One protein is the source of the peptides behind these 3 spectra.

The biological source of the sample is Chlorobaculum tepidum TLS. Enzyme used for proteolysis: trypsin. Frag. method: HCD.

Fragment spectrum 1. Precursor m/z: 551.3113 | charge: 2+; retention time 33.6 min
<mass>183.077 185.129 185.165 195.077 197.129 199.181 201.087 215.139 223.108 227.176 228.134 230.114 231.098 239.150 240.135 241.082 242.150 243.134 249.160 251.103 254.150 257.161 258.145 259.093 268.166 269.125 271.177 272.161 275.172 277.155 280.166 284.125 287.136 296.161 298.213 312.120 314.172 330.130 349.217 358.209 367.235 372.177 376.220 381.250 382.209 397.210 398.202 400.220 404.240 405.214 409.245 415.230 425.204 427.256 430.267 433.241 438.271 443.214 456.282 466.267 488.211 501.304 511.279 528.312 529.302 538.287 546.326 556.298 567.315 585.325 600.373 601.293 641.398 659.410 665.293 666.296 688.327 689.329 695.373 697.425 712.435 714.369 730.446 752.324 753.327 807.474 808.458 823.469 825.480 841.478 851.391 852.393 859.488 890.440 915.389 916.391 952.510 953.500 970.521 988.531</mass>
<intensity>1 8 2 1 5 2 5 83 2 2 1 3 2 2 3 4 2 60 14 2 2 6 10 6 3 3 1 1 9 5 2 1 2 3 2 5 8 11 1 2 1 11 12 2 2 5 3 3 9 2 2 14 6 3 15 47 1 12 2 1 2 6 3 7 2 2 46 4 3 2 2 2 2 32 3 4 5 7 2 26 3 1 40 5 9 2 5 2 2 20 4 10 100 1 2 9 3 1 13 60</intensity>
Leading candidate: IEEALLGTQK
ID confidence: 99%
Ions assigned:
- internal-EA-18, 183.08
- internal-AL, 185.13
- internal-LL-28, 199.18
- internal-EA, 201.09
- a2, 215.14
- internal-LL, 227.18
- internal-TQ, 230.11
- internal-EE-28, 231.10
- internal-EE-18, 241.08
- b2, 243.13
- internal-LGT-18, 254.15
- y2-18, 257.16
- y2-17, 258.15
- internal-EE, 259.09
- internal-GTQ-18, 269.13
- internal-LGT, 272.16
- y2, 275.17
- internal-GTQ, 287.14
- internal-EAL-18, 296.16
- internal-ALL, 298.21
- internal-EEA-18, 312.12
- internal-EAL, 314.17
- internal-EEA, 330.13
- y3-18, 358.21
- b3, 372.18
- y3, 376.22
- internal-LGTQ, 400.22
- y4-18, 415.23
- b4-18, 425.20
- internal-EALL, 427.26
- y4, 433.24
- b4, 443.21
- y5-18, 528.31
- y5-17, 529.30
- b5-18, 538.29
- y5, 546.33
- b5, 556.30
- y6-18, 641.40
- y6, 659.41
- y7-18, 712.44
- y7, 730.45
- y8-18, 841.48
- y8, 859.49
- y9-18, 970.52
- y9, 988.53

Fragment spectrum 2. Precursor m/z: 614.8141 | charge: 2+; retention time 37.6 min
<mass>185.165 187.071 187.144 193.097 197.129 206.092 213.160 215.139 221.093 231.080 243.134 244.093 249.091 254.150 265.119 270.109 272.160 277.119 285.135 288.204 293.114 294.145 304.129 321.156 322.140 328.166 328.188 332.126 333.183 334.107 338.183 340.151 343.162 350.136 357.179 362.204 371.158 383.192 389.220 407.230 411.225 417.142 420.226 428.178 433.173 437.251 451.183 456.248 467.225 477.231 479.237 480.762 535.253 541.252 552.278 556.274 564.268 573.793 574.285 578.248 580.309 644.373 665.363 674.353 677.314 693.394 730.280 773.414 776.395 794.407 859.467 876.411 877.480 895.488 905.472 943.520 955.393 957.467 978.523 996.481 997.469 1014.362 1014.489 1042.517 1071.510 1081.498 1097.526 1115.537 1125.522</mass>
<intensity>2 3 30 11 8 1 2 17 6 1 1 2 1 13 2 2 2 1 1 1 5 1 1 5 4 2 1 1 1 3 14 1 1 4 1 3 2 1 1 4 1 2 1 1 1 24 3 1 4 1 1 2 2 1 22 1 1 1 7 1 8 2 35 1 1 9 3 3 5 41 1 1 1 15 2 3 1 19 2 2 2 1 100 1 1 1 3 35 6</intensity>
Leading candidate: LTGYEIDVYR
ID confidence: 99%
Ions assigned:
- a2, 187.14
- internal-GY-28, 193.10
- b2-18, 197.13
- b2, 215.14
- internal-GY, 221.09
- internal-EI, 243.13
- b3-18, 254.15
- internal-YE-28, 265.12
- b3, 272.16
- internal-YE, 293.11
- internal-TGY-18, 304.13
- y2-17, 321.16
- internal-TGY, 322.14
- internal-IDV, 328.19
- internal-GYE-18, 332.13
- y5^2, 333.18
- y2, 338.18
- internal-GYE, 350.14
- y3-17, 420.23
- y3, 437.25
- internal-TGYE, 451.18
- y7^2, 479.24
- y4-17, 535.25
- y4, 552.28
- b5, 564.27
- y5, 665.36
- y6-18, 776.40
- y6, 794.41
- y7, 957.47
- y8-18, 996.48
- y8-17, 997.47
- y8, 1014.49
- y9-18, 1097.53
- y9, 1115.54
Likely also present: DAM[Oxidation]TTLLEYR/2 at m/z 614.80, with b2 187.07, b3 334.11, y3 467.23, y4 580.31, y5 693.39, y7 895.49

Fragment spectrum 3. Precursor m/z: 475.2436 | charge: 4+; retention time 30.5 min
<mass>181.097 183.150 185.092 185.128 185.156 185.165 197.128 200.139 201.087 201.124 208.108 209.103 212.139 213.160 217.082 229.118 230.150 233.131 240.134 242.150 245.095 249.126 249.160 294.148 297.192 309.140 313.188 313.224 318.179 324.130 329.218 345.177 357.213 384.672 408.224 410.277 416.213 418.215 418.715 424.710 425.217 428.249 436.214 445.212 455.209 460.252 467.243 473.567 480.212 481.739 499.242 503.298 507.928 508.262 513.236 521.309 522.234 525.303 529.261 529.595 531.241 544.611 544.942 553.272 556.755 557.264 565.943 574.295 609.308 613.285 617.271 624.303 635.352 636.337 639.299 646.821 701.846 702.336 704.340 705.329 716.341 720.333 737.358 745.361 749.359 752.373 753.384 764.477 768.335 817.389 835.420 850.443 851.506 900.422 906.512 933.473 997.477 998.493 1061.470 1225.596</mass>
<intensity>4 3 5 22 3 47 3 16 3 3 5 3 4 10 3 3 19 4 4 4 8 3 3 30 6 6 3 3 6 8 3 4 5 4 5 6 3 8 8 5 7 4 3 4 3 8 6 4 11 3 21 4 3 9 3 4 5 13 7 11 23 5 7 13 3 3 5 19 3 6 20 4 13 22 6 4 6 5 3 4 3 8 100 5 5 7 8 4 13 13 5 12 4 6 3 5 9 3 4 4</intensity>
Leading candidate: ALQPAKIDPM[Oxidation]TVHADM[Oxidation]K
ID confidence: 99%
Ions assigned:
- b2, 185.13
- y2-64, 230.15
- y2, 294.15
- y5^2, 309.14
- b3, 313.19
- y3-64, 345.18
- y4-64, 416.21
- y4, 480.21
- y9-64^2, 499.24
- y9-18^2, 522.23
- y14^3, 529.26
- y14^3 iso1, 529.60
- y9^2, 531.24
- y5-64, 553.27
- y5, 617.27
- y6, 716.34
- y7-64, 753.38
- y7, 817.39
- y8-64, 900.42
- y9-64, 997.48
- y9, 1061.47
- y11-64, 1225.60

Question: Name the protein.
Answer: Transcription termination/antitermination protein NusA (nusA, Q8KFT2).

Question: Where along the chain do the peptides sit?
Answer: ALQPAKIDPMTVHADMK (331-347), LTGYEIDVYR (377-386), IEEALLGTQK (435-444).

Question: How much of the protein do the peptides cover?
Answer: Sequence coverage is 7% (37 of 521 residues).